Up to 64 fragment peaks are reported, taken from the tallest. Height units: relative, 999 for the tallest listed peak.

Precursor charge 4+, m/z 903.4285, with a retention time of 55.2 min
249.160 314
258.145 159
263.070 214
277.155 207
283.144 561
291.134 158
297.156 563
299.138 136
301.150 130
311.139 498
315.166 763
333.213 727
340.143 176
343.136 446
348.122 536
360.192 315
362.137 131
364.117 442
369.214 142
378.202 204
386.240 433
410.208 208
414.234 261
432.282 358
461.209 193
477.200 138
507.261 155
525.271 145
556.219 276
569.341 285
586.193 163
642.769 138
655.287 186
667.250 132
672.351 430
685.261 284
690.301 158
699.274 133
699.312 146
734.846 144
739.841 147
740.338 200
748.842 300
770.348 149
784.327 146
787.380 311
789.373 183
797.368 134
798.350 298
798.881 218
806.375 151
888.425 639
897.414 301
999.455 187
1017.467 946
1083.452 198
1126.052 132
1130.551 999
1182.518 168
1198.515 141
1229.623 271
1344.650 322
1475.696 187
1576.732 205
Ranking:
  LSNVNQM(+15.99)EHGETGVVFYLTMDVLETDCHVVSK (confidence 0.80)
  LSNVNQMEHGETGVVFYLTM(+15.99)DVLETDCHVVSK (confidence 0.10)
Precursor neutral mass: 3609.685 Da
Peak assignments, taking the likeliest candidate: internal YL-CO (249.160), internal TGV (258.145), internal YL (277.155), internal FY-CO (283.144), b3-H2O (297.156), internal SNV (301.150), internal FY (311.139), b3 (315.166), y3 (333.213), internal CHV (340.143), internal TMD (348.122), internal YLT-H2O (360.192), internal YLT (378.202), a4 (386.240), internal VFY (410.208), b4 (414.234), y4 (432.282), internal LTMD (461.209), internal FYLT (525.271), y5 (569.341), y6 (672.351), y7-NH3 (770.348), y7 (787.380), b15-H2O^2 (797.368), b15^2 (806.375), y8 (888.425), y9-H2O (999.455), y9 (1017.467), y10 (1130.551), y11 (1229.623), y12 (1344.650), y13 (1475.696), y14 (1576.732)

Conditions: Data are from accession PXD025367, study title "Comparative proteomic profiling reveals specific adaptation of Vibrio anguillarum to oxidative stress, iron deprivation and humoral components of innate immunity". Cultures in LB with 2% salt (LBs20) at 25°C harvested at several OD600 values or grown in M9va with salmon serum; pellet and secretome separated, bead homogenization, TCA precipitation, trypsin digestion, nanoLC-MS/MS on Ultimate 3000 with Q Exactive. Conditions of this sample: organism: Vibrio anguillarum. Peptides were generated by digestion with trypsin. Instrument and fragmentation method: Q Exactive, HCD.